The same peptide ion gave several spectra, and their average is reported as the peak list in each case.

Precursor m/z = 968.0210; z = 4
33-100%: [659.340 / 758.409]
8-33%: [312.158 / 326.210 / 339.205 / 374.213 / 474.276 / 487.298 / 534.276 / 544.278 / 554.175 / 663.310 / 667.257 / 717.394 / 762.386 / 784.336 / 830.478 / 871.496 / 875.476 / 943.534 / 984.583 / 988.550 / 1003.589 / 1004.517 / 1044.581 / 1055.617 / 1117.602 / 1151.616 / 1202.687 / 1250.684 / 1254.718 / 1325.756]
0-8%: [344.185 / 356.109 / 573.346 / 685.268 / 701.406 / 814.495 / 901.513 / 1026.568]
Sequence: AVGVFVQLETPIAFDAIDN[Deamidated]QPVDLLFALLVPADQTK
Match confidence: probable
Other contenders: none in contention
Mods: deamidation on N19 | Share of listed intensity explained: 53% | Backbone bonds with an ion: 14 of 35 | Protein's organism: Escherichia coli | Residues the ladder does not order: A1-F5, P11-I12, F14-L25, P31-K36
Explained peaks:
- internal PVD, 312.158
- internal LET, 344.185
- b_5+, 474.276
- y_5-H2O+, 544.278
- b_6+, 573.346
- y_6+, 659.340
- b_7+, 701.406
- y_7+, 758.409
- b_8+, 814.495
- y_8+, 871.496
- b_9+, 943.534
- y_9+, 984.583
- b_10-H2O+, 1026.568
- b_10+, 1044.581
- y_10+, 1055.617
- y_11+, 1202.687
- b_12+, 1254.718
- b_13+, 1325.756

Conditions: Sample organism: Escherichia coli. Fragmentation mode: HCD.